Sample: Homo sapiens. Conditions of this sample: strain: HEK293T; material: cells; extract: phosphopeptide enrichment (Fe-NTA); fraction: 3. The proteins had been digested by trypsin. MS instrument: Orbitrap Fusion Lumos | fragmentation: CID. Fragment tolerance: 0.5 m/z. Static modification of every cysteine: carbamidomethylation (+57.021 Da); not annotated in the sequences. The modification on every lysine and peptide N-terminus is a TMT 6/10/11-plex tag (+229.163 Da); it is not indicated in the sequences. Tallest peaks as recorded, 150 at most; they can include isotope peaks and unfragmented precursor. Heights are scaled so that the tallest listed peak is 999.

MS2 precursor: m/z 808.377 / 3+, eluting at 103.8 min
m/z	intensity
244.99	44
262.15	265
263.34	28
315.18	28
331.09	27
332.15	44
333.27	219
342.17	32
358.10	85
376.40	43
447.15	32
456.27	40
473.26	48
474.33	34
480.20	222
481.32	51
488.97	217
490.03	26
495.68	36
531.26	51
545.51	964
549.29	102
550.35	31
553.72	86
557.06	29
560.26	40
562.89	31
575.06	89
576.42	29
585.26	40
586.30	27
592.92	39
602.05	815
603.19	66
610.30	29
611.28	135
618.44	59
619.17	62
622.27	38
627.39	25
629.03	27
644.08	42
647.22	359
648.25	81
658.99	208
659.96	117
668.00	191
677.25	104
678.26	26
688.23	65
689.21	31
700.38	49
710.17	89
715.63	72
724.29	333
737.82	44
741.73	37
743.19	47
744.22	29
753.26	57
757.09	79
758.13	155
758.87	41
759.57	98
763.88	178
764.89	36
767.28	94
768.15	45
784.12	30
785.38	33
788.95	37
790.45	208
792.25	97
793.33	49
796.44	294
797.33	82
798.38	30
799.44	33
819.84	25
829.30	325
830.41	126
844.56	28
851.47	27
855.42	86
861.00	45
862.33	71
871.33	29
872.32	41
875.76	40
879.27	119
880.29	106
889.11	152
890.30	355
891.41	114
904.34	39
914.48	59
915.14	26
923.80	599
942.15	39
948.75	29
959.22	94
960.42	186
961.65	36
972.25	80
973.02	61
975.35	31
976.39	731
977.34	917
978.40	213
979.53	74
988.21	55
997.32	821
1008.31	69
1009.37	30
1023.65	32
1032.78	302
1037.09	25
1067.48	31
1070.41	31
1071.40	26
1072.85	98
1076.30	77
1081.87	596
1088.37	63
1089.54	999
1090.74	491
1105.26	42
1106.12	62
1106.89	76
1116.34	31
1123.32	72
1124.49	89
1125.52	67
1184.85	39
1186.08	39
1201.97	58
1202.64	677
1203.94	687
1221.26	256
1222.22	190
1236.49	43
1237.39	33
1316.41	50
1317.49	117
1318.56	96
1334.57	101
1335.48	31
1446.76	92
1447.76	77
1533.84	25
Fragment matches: 262.15 y2 +SR, 333.27 y3 +A, 480.20 y4 +F, 647.22 y5 +S(ph), 890.30 y7 +DQ, 977.34 y8 +S, 553.72 y9^2+ +E, 1221.26 y10 +D, 611.28 y10^2+, 1334.57 y11 +I, 668.00 y11^2+, 862.33 y14^2+ +EFI, 456.27 b2 +LI, 585.26 b3 +E, 700.38 b4 +D, 829.30 b5 +E, 976.39 b6 +F, 1089.54 b7 +I, 1202.64 b8 +I, 1446.76 b10 +DE, 1533.84 b11 +S, 767.28 b11^2+, 889.11 b13^2+ +DQ, 1081.87 b16^2+ +S(ph)FA, 549.29 y5-H3PO4, 677.25 y6-H3PO4, 792.25 y7-H3PO4, 872.32 y7-H2O, 879.27 y8-H3PO4, 1236.49 y11-H3PO4, 923.80 b14-H3PO4^2+, 997.32 b15-H3PO4^2+, 1032.78 b16-H3PO4^2+, 488.97 b6^2+ or y8^2+, 602.05 b8^2+ or y10-H2O^2+, 724.29 y12^2+ or b10^2+, 481.32 y4 isotope, 550.35 y5-H3PO4 isotope, 648.25 y5 isotope, 678.26 y6-H3PO4 isotope, 793.33 y7-H3PO4 isotope, 830.41 b5 isotope, 891.41 y7 isotope, 978.40 y8 isotope, 1222.22 y10 isotope, 1237.39 y11-H3PO4 isotope, 1335.48 y11 isotope, 1447.76 b10 isotope
Ranking: {"LIEDEFIIDESDQS(ph)FASR": 0.99}
Formula: C100[13C]4H161N23[15N]O40P; Theoretical neutral mass: 2422.1144 Da; Share of listed intensity explained: 59%; Cleavages seen: 14 of 17